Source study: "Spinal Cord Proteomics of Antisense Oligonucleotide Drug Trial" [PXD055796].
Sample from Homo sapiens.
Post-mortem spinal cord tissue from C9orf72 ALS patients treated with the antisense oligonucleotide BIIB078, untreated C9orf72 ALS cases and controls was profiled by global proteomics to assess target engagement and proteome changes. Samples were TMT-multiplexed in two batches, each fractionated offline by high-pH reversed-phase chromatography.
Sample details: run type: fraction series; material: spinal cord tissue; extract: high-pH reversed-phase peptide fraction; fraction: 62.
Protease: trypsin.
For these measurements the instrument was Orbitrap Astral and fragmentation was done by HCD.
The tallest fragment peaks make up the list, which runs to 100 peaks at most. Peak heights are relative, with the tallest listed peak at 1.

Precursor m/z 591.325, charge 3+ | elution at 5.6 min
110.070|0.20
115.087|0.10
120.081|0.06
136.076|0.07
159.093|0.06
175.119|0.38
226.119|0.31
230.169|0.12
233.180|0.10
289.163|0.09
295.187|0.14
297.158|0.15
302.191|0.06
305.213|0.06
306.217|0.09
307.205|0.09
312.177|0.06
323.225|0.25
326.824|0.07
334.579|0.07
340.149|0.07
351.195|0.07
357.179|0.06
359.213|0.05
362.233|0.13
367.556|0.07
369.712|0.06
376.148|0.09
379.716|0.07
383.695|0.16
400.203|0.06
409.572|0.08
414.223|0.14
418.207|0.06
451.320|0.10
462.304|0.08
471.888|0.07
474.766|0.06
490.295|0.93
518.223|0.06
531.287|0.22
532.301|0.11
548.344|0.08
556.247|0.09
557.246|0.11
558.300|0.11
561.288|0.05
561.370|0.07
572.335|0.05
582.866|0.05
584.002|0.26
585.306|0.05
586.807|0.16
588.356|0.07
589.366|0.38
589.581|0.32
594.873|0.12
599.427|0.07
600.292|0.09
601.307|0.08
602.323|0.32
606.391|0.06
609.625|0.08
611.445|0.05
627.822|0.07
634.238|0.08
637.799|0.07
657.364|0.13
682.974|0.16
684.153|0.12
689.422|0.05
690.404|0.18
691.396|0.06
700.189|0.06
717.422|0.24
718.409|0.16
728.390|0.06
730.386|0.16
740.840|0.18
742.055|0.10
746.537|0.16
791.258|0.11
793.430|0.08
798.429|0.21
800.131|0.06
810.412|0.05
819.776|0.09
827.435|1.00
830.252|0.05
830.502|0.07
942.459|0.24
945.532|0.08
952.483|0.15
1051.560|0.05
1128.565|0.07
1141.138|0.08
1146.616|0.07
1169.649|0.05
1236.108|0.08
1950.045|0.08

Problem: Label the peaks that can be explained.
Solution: y1 +R 175.119, y3 +QD 418.207, y4 +L 531.287, y5 +A 602.323, y6 +Q 730.386, y7 +P 827.435, y7(2+) 414.223, y8 +D 942.459, b1 +[TMTpro]-G 362.233, b2 +Q 490.295, b3 +V 589.366, b4 +Q 717.422, b5 +L 830.502, b6 +D 945.532, y5-NH3 585.306, y6-NH3(2+) 357.179, y7-NH3 810.412, b3-NH3 572.335, a2 462.304, a3 561.370, a4 689.422, int. PQA 297.158, tag ion 305.213

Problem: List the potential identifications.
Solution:
  [TMTpro]-GQVQLDPQALQDR (confidence 0.99)